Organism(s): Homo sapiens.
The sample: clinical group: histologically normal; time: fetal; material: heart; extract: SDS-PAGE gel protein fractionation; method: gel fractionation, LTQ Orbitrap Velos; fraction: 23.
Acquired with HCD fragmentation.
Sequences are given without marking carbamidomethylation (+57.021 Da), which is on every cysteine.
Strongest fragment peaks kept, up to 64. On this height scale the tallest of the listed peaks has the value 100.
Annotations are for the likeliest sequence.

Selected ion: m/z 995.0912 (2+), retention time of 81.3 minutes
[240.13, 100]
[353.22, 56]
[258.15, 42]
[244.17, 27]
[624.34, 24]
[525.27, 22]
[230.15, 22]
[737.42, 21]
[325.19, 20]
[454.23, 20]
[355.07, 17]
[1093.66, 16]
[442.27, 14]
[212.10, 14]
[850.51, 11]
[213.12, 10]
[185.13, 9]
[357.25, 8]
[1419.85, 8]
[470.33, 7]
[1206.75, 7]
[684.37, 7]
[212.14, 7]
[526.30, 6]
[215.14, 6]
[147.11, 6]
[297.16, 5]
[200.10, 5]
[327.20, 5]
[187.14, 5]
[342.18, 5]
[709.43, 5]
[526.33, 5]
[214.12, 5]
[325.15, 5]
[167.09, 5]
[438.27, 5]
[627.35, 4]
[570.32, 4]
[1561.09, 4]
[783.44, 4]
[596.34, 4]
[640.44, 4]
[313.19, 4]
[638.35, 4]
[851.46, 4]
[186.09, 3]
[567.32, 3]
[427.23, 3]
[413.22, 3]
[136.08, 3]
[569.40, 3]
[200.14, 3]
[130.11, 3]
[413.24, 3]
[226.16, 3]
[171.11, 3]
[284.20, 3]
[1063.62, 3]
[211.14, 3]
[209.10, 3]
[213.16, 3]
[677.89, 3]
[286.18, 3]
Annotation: 147.11 is y1 | 244.17 is y2 | 357.25 is y3 | 470.33 is y4 | 569.40 is y5 | 640.44 is y6 | 1093.66 is y10 | 1206.75 is y11 | 1419.85 is y14 | 258.15 is b3 | 442.27 is b5 | 570.32 is b6 | 627.35 is b7 | 684.37 is b8 | 783.44 is b9 | 226.16 is y2-H2O | 240.13 is b3-H2O | 353.22 is b4-H2O | 230.15 is a3 | 171.11 is internal-AV | 185.13 is internal-IA | 186.09 is internal-QG | 187.14 is internal-TI-CO | 200.10 is internal-AQ | 211.14 is internal-LP | 214.12 is internal-GGV | 215.14 is internal-TI | 284.20 is internal-AVL | 286.18 is internal-TIA | 313.19 is internal-IAQ | 327.20 is internal-GGVL | 342.18 is internal-QGGV | 454.23 is internal-PN[+0.9840]IQ | 525.27 is internal-PN[+0.9840]IQA | 624.34 is internal-PN[+0.9840]IQAV
Peptide candidates:
1) GVTIAQGGVLPN[+0.9840]IQAVLLPK | tentative
2) GVTIAQGGVLPNIQ[+0.9840]AVLLPK | tentative
The doubt is over which residue is modified.